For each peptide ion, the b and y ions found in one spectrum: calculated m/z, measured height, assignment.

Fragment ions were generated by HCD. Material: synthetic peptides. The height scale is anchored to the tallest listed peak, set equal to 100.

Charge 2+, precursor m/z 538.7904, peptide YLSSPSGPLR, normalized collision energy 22
• 175.119 | 1 y1
• 277.155 | 52 b2
• 313.685 | 6 y6 2+
• 357.201 | 2 y7 2+
• 364.187 | 10 b3
• 385.256 | 1 y3
• 400.717 | 2 y8 2+
• 442.277 | 2 y4
• 451.219 | 5 b4
• 457.259 | 2 y9 2+
• 529.309 | 2 y5
• 548.271 | 1 b5
• 626.362 | 37 y6
• 635.304 | 1 b6
• 692.325 | 1 b7
• 713.394 | 15 y7
• 800.426 | 100 y8
• 902.462 | 1 b9
• 913.510 | 4 y9

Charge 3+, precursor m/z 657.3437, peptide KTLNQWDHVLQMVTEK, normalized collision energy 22
• 147.113 | 9 y1
• 512.254 | 53 b8 2+
• 542.795 | 24 y9 2+
• 561.788 | 67 b9 2+
• 618.330 | 33 b10 2+
• 814.398 | 13 y13 2+
• 848.455 | 59 y7
• 870.941 | 28 y14 2+
• 886.442 | 21 b7
• 912.459 | 19 b15 2+
• 921.464 | 100 y15 2+
• 947.523 | 8 y8

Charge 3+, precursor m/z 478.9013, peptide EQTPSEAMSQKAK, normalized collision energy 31
• 147.113 | 6 y1
• 218.150 | 7 y2
• 258.108 | 7 b2
• 281.171 | 3 y5 2+
• 346.245 | 6 y3
• 346.692 | 4 y6 2+
• 359.156 | 2 b3
• 382.210 | 7 y7 2+
• 446.731 | 3 y8 2+
• 474.303 | 4 y4
• 490.247 | 19 y9 2+
• 538.774 | 100 y10 2+
• 561.336 | 31 y5
• 589.298 | 35 y11 2+
• 672.284 | 1 b6
• 692.376 | 18 y6
• 743.321 | 1 b7
• 763.413 | 18 y7
• 892.456 | 12 y8
• 979.488 | 21 y9
• 1076.541 | 2 y10

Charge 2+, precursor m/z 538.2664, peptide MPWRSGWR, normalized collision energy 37
• 175.119 | 100 y1
• 229.101 | 3 b2
• 424.220 | 4 y6 2+
• 472.746 | 23 y7 2+
• 505.252 | 33 y4
• 571.281 | 4 b4
• 715.334 | 6 b6
• 847.432 | 4 y6
• 901.414 | 15 b7

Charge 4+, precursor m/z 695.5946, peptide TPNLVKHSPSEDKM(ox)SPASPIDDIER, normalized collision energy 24
• 175.119 | 5 y1
• 199.108 | 7 b2
• 417.246 | 7 y3
• 426.235 | 6 b4
• 429.222 | 100 y7 2+
• 439.248 | 25 b8 2+
• 472.738 | 29 y8 2+
• 525.303 | 6 b5
• 532.273 | 8 y4
• 556.607 | 5 b15 3+
• 556.783 | 9 y10 2+
• 588.958 | 4 b16 3+
• 595.812 | 3 b11 2+
• 612.637 | 20 b17 3+
• 634.963 | 32 y17 3+
• 641.647 | 44 b18 3+
• 647.299 | 44 y5
• 653.398 | 2 b6
• 663.974 | 8 y18 3+
• 673.998 | 26 b19 3+
• 709.660 | 11 y19 3+
• 711.693 | 8 b20 3+
• 717.373 | 3 b13 2+
• 752.358 | 4 y20 3+
• 760.384 | 16 y6
• 785.381 | 7 y21 3+
• 788.378 | 3 b22 3+
• 790.891 | 3 b14 2+
• 823.076 | 6 y22 3+
• 834.406 | 8 b15 2+
• 857.436 | 61 y7
• 861.090 | 13 y23 3+
• 877.489 | 11 b8
• 893.441 | 9 y24 3+
• 918.451 | 16 b17 2+
• 944.468 | 19 y8
• 951.941 | 21 y17 2+
• 961.967 | 49 b18 2+
• 995.457 | 6 y18 2+
• 1015.505 | 3 y9

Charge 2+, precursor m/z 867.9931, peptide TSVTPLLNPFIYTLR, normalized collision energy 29
• 175.119 | 17 y1
• 189.087 | 10 b2
• 288.155 | 13 b3
• 389.203 | 32 b4
• 552.314 | 14 y4
• 599.340 | 6 b6
• 673.895 | 62 y11 2+
• 724.419 | 21 y12 2+
• 909.519 | 56 y7
• 1023.562 | 55 y8
• 1136.646 | 26 y9
• 1346.783 | 100 y11
• 1447.831 | 15 y12

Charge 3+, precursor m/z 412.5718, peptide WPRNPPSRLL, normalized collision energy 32
• 132.102 | 15 y1
• 245.186 | 2 y2
• 284.139 | 3 b2
• 293.190 | 2 y5 2+
• 341.716 | 7 y6 2+
• 401.287 | 2 y3
• 476.788 | 3 y8 2+
• 488.319 | 10 y4
• 525.314 | 100 y9 2+
• 552.807 | 5 b9 2+
• 554.283 | 8 b4
• 585.372 | 31 y5
• 682.425 | 21 y6
• 796.468 | 9 y7

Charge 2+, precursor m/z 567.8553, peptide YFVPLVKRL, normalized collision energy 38
• 132.102 | 1 y1
• 288.203 | 3 y2
• 311.139 | 38 b2
• 314.729 | 2 y5 2+
• 363.255 | 22 y6 2+
• 410.207 | 1 b3
• 412.789 | 2 y7 2+
• 416.298 | 5 y3
• 515.366 | 16 y4
• 628.450 | 14 y5
• 725.503 | 100 y6
• 824.572 | 18 y7
• 971.640 | 5 y8

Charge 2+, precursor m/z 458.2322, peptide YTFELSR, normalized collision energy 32
• 175.119 | 10 y1
• 262.151 | 8 y2
• 265.118 | 13 b2
• 326.177 | 2 y5 2+
• 375.235 | 29 y3
• 376.701 | 1 y6 2+
• 412.187 | 1 b3
• 504.278 | 34 y4
• 541.229 | 1 b4
• 651.346 | 100 y5
• 752.394 | 41 y6

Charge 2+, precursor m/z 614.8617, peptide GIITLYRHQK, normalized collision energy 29
• 147.113 | 25 y1
• 171.113 | 18 b2
• 473.267 | 47 y7 2+
• 529.809 | 93 y8 2+
• 541.809 | 28 b9 2+
• 731.395 | 61 y5
• 844.479 | 26 y6
• 945.526 | 100 y7
• 954.552 | 23 b8

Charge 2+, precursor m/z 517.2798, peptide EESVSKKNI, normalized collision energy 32
• 132.102 | 14 y1
• 246.145 | 19 y2
• 259.092 | 46 b2
• 346.124 | 16 b3
• 374.240 | 35 y3
• 388.237 | 45 y7 2+
• 451.733 | 96 b8 2+
• 452.759 | 19 y8 2+
• 502.335 | 19 y4
• 589.367 | 100 y5
• 688.435 | 36 y6
• 775.467 | 87 y7
• 902.458 | 16 b8

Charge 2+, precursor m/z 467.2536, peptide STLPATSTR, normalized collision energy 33
• 175.119 | 6 y1
• 189.087 | 9 b2
• 276.167 | 1 y2
• 316.672 | 33 y6 2+
• 363.199 | 3 y3
• 373.214 | 1 y7 2+
• 464.246 | 16 y4
• 535.283 | 18 y5
• 632.336 | 100 y6
• 745.420 | 8 y7

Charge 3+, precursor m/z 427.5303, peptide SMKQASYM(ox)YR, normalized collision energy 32
• 175.119 | 97 y1
• 219.080 | 9 b2
• 238.120 | 3 b4 2+
• 273.639 | 3 b5 2+
• 317.155 | 3 b6 2+
• 324.644 | 6 y4 2+
• 338.182 | 100 y2
• 347.175 | 4 b3
• 475.233 | 16 b4
• 485.218 | 57 y3
• 531.755 | 13 y8 2+
• 546.270 | 13 b5
• 597.276 | 3 y9 2+
• 633.302 | 23 b6
• 648.281 | 30 y4
• 735.313 | 12 y5
• 796.366 | 4 b7
• 806.350 | 11 y6
• 934.409 | 9 y7

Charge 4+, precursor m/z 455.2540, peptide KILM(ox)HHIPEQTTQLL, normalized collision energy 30
• 132.102 | 100 y1
• 242.186 | 3 b2
• 245.186 | 16 y2
• 372.539 | 4 b9 3+
• 388.715 | 9 b6 2+
• 415.225 | 6 b10 3+
• 445.257 | 27 b7 2+
• 448.908 | 6 b11 3+
• 493.784 | 10 b8 2+
• 525.277 | 3 b13 3+
• 558.305 | 31 b9 2+
• 622.334 | 29 b10 2+
• 639.365 | 3 b5
• 672.858 | 15 b11 2+
• 723.382 | 15 b12 2+
• 776.424 | 3 b6
• 787.411 | 12 b13 2+
• 889.508 | 26 b7